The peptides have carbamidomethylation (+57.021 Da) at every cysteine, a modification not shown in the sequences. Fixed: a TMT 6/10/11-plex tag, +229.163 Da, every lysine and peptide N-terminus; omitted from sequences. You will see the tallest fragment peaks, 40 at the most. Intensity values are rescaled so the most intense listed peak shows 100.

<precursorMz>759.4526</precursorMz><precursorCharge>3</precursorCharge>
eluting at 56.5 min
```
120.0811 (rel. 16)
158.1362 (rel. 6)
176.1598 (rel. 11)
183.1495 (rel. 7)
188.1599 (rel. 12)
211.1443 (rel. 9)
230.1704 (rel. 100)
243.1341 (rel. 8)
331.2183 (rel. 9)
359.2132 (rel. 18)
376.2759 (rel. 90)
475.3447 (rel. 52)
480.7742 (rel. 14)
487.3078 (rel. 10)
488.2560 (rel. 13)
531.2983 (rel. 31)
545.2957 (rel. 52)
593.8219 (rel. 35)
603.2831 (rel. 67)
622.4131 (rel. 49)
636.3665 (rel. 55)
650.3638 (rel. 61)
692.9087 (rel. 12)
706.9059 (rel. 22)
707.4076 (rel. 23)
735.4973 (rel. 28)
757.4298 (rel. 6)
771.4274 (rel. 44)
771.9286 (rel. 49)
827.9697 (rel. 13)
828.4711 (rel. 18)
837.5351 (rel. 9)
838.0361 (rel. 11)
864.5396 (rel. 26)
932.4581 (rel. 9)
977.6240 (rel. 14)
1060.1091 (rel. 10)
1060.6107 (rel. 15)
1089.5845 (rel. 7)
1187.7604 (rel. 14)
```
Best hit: EEDKEPLIELFVK
Posterior probability: 0.99
Mods: only the fixed ones
Chemical formula: C97[13C]12H177N18[15N]3O30
Calculated mass: 2275.3284 Da
Mass error: +3.3 ppm
Protein: Chloride intracellular channel protein 4 (Clic4, Q9QYB1)
Fragment ions:
  120.0811 Imm-F
  183.1495 PL-28 internal
  211.1443 PL internal
  230.1704 cleaved tag
  243.1341 IE internal
  331.2183 a1
  359.2132 b1
  376.2759 y1
  475.3447 y2
  480.7742 b4(2+)
  487.3078 KE internal
  488.2560 b2
  545.2957 b5(2+)
  593.8219 b6(2+)
  603.2831 b3
  622.4131 y3
  650.3638 b7(2+)
  706.9059 b8(2+)
  707.4076 b8(2+) 13C
  735.4973 y4
  771.4274 b9(2+)
  771.9286 b9(2+) 13C
  827.9697 b10(2+)
  828.4711 b10(2+) 13C
  837.5351 y10(2+)
  838.0361 y10(2+) 13C
  864.5396 y5
  977.6240 y6
  1089.5845 b5
  1187.7604 y8

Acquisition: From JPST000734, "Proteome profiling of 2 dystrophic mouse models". The sample was prepared from Mus musculus. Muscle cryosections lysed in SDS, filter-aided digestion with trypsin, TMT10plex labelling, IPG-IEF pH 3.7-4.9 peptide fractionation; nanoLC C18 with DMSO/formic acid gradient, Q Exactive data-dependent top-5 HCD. Sample conditions: strain: C57BL/6 background; material: tibialis anterior muscle; health: mixed: healthy and Duchenne muscular dystrophy models; time: 16 weeks of age; multiplexed genotypes: wild type, mdx, mdx52 (3 mice each); fraction: IEF fraction 34. Digested with trypsin. Instrument: Q Exactive; fragmentation: HCD.